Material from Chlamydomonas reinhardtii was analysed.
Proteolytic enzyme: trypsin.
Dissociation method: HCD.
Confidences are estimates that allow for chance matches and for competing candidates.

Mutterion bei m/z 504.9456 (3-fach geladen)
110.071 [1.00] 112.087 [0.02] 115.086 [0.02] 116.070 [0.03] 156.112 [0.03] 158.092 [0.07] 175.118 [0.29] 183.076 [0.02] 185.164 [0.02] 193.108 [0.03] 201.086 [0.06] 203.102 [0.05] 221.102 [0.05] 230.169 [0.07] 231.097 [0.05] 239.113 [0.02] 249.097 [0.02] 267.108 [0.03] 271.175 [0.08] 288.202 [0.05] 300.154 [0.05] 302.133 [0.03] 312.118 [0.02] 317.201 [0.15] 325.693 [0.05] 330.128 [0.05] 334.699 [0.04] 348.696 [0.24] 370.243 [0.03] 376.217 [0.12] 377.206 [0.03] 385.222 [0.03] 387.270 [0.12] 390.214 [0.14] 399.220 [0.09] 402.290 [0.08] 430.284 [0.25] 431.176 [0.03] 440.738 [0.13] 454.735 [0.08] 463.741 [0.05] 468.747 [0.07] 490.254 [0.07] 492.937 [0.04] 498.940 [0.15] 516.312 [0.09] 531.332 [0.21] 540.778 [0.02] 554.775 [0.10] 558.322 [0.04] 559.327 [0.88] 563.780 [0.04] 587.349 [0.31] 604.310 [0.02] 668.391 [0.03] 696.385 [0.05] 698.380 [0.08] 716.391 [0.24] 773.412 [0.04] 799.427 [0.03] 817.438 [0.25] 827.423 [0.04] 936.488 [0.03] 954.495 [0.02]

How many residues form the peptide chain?
Peptide length = 11 residues.

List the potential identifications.
[TMT6plex]-SLEHTEAEVLR 0.99

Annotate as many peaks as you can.
mz,ion
175.12,y1
288.20,y2
387.27,y3
516.31,y4
587.35,y5
716.39,y6
817.44,y7
954.50,y8
317.20,b1
430.28,b2
559.33,b3
696.39,b4
348.70,b4++
399.22,b5++
463.74,b6++
563.78,b8++
158.09,y1-NH3
271.18,y2-NH3
370.24,y3-NH3
698.38,y6-H2O
799.43,y7-H2O
936.49,y8-H2O
468.75,y8-H2O++
390.21,b5-H2O++
454.74,b6-H2O++
490.25,b7-H2O++
554.78,b8-H2O++
604.31,b9-H2O++
402.29,a2
531.33,a3
668.39,a4
498.94,precursor-H2O+++
183.08,internal EA-H2O
201.09,internal EA
203.10,internal TE-CO
221.10,internal HT-H2O
231.10,internal TE
239.11,internal HT
249.10,internal EH-H2O
267.11,internal EH
300.15,internal AEV
302.13,internal TEA
312.12,internal EAE-H2O
330.13,internal EAE
431.18,internal TEAE
110.07,imm. H
112.09,imm. R-NH3
230.17,cleaved tag

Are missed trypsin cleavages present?
Zero.

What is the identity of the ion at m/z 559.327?
m/z 559.327 is due to b3, that is, the first 3 residues (SLE), charge 1+.

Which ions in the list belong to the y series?
y1, y2, y3, y4, y5, y6, y7 and y8.

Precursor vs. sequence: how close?
+0.2 ppm, based on a calculated m/z of 504.9455.